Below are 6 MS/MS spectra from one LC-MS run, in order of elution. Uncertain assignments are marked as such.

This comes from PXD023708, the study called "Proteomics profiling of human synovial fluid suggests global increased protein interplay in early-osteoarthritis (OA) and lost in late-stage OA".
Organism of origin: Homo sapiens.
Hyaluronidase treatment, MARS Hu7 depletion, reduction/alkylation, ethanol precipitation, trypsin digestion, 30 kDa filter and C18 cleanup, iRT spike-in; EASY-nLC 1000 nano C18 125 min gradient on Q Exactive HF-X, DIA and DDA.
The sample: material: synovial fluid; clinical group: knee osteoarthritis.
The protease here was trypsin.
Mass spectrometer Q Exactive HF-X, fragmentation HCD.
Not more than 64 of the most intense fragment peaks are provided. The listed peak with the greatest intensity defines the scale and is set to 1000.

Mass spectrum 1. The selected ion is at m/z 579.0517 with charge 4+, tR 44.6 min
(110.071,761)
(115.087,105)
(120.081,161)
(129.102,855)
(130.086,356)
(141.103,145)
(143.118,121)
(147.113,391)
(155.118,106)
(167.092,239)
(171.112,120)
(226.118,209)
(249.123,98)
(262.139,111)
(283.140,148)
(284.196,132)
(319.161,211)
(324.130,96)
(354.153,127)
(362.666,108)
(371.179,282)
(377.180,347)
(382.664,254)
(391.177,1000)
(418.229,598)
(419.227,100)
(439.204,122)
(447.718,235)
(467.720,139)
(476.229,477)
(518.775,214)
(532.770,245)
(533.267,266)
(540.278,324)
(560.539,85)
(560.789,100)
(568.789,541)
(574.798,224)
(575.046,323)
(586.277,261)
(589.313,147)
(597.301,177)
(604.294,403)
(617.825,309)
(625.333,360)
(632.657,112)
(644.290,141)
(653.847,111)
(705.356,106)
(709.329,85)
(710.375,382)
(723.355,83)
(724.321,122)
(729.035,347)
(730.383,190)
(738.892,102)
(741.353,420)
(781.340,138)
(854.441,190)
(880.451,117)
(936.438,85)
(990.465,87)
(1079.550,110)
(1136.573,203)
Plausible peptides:
1) K(+57.02)AEEEHLGILGPQLHADVGDK: long shot
2) (+57.02)-KAEEEHLGILGPQLHADVGDK: long shot
3) KAEEE(+57.02)HLGILGPQLHADVGDK: long shot
4) KAEE(+57.02)EHLGILGPQLHADVGDK: long shot
The site of the modification is ambiguous.
Identified fragments (first sequence):
y1: 147.113
y2: 262.139
y3: 319.161
y4: 418.229
y6: 604.294
y7: 741.353
y7^2+: 371.179
y8: 854.441
y10: 1079.550
y10^2+: 540.278
y11: 1136.573
y11^2+: 568.789
y12^2+: 625.333
y14^2+: 710.375
b5: 644.290
b6: 781.340
b6^2+: 391.177
b7^2+: 447.718
b8^2+: 476.229
b9^2+: 532.770
b10^2+: 589.313
b11^2+: 617.825
b13^2+: 730.383
b17^3+: 632.657
y1-H2O: 129.102
y1-NH3: 130.086
y6-H2O: 586.277
y7-NH3: 724.321
y7-NH3^2+: 362.666
b2-H2O^2+: 120.081
b4-H2O^2+: 249.123
b6-NH3^2+: 382.664
b7-NH3^2+: 439.204
b8-NH3^2+: 467.720
precursor-NH3^4+: 574.798
internal LG-CO: 143.118
internal LG: 171.112
internal PQ: 226.118
internal GPQ: 283.140
internal LGI: 284.196
internal HAD: 324.130
immonium H: 110.071
b9^2+ M+1: 533.267
precursor-NH3^4+ M+1: 575.046

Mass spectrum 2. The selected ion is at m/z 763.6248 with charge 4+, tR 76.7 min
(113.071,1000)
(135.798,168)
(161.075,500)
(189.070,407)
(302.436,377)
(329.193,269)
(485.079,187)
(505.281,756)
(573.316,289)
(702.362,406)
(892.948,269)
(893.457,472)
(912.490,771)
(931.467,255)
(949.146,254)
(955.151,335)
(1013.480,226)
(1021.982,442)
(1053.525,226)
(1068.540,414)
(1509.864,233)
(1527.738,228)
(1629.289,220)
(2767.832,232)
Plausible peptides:
1) GMADQDGLKPTIDK(+57.02)PSEDSPPLEMLGPR: long shot
Identified fragments:
y3: 329.193
y5: 573.316
y6: 702.362
y8: 912.490
y9^2+: 505.281
y19^2+: 1068.540
y25^3+: 931.467
y26^3+: 955.151
b2: 189.070
b10: 1013.480
b14: 1527.738
b19^2+: 1021.982
a2: 161.075

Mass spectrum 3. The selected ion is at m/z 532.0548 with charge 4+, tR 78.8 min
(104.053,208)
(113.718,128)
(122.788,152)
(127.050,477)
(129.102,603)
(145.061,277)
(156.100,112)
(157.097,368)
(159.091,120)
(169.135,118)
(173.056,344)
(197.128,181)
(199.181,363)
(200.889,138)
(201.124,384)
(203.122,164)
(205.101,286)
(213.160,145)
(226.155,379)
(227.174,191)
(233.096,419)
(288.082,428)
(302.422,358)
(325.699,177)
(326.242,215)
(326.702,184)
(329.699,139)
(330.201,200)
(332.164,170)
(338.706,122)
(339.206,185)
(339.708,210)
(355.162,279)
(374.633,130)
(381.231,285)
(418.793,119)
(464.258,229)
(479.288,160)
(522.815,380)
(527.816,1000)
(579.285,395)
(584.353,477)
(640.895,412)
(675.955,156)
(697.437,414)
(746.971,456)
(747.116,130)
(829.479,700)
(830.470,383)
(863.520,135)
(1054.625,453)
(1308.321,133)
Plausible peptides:
1) GDDITMVLILPKPEK(+57.02)SLAK: likely
2) GDDITMVLILPKPE(+57.02)KSLAK: long shot
The site of the modification is ambiguous.
Identified fragments (first sequence):
y7: 829.479
y8^2+: 479.288
y9: 1054.625
y9^2+: 527.816
y10^2+: 584.353
y11^2+: 640.895
y12^2+: 697.437
y13^2+: 746.971
b2: 173.056
b3: 288.082
y1-H2O: 129.102
y2-NH3: 201.124
a2: 145.061
internal VLI: 326.242
internal TMV: 332.164
immonium M: 104.053

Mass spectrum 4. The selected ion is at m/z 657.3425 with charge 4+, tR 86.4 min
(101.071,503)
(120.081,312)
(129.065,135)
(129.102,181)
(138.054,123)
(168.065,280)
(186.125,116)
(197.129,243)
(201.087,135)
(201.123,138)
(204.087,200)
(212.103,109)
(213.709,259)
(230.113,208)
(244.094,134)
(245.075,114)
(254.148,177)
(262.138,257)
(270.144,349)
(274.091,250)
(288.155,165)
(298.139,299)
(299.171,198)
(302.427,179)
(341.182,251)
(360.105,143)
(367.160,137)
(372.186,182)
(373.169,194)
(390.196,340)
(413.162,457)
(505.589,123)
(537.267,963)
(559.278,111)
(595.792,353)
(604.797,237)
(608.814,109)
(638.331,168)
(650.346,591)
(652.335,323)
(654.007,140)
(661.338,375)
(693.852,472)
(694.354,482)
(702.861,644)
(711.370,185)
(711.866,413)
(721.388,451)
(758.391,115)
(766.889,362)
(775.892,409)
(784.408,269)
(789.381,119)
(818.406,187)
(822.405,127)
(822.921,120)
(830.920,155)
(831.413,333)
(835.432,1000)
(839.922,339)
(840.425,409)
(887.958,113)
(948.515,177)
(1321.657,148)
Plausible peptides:
1) EAVEHLQK(+57.02)SELTQQLNALFQDK: toss-up
2) EAVEH(+57.02)LQKSELTQQLNALFQDK: long shot
3) EAVEHLQKSE(+57.02)LTQQLNALFQDK: long shot
The site of the modification is ambiguous.
Identified fragments (first sequence):
y2: 262.138
y3: 390.196
y4: 537.267
y5: 650.346
y6: 721.388
y7: 835.432
y8: 948.515
b2: 201.087
b10^2+: 604.797
b11: 1321.657
b11^2+: 661.338
b12^2+: 711.866
b13^2+: 775.892
b14^2+: 839.922
y1-H2O: 129.102
y3-H2O: 372.186
y3-NH3: 373.169
y7-NH3: 818.406
b7-H2O: 789.381
b10-H2O^2+: 595.792
b11-H2O^2+: 652.335
b12-H2O^2+: 702.861
b13-H2O^2+: 766.889
b14-H2O^2+: 830.920
b14-NH3^2+: 831.413
b15-NH3^2+: 887.958
internal TQ-H2O: 212.103
internal TQ: 230.113
internal QD: 244.094
internal LNA: 299.171
immonium Q: 101.071
immonium F: 120.081
b14^2+ M+1: 840.425

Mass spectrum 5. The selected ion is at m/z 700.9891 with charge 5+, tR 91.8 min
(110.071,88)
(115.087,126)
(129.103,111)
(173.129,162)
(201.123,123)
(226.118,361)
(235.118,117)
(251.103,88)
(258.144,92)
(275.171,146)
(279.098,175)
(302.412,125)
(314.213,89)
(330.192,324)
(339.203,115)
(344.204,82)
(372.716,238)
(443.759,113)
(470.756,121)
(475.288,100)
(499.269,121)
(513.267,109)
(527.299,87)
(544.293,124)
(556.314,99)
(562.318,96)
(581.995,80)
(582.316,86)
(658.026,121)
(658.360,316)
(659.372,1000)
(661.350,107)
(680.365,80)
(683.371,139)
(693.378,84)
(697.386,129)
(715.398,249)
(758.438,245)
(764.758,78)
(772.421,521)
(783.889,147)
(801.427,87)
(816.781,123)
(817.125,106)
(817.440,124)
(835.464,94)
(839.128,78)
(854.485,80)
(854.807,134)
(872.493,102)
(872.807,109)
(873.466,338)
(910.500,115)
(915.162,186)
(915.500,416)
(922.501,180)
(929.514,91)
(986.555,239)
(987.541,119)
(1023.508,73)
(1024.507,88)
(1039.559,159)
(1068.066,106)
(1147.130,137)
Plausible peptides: no peptide assigned

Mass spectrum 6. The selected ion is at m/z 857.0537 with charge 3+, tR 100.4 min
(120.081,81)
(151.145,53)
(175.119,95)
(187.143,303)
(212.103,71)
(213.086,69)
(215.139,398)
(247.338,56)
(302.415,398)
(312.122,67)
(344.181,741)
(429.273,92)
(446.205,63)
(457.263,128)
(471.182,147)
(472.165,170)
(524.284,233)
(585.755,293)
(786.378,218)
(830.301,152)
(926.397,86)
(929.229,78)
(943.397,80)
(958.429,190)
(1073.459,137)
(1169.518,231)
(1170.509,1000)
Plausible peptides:
1) TLEIP(+15.99)GN(+0.98)SDPNMIPDGDFN(+0.98)SYVR: toss-up
2) TLEIPGNSDPN(+0.98)M(+15.99)IPDGDFN(+0.98)SYVR: long shot
3) TLEIPGN(+0.98)SDPNM(+15.99)IPDGDFN(+0.98)SYVR: long shot
The site of the modification is ambiguous.
Identified fragments (first sequence):
y1: 175.119
y4: 524.284
y6: 786.378
y8: 958.429
y9: 1073.459
y10: 1170.509
y10^2+: 585.755
b2: 215.139
b3: 344.181
b4: 457.263
b9-H2O: 926.397
a2: 187.143
a4: 429.273
internal PN: 212.103
internal DP: 213.086
immonium F: 120.081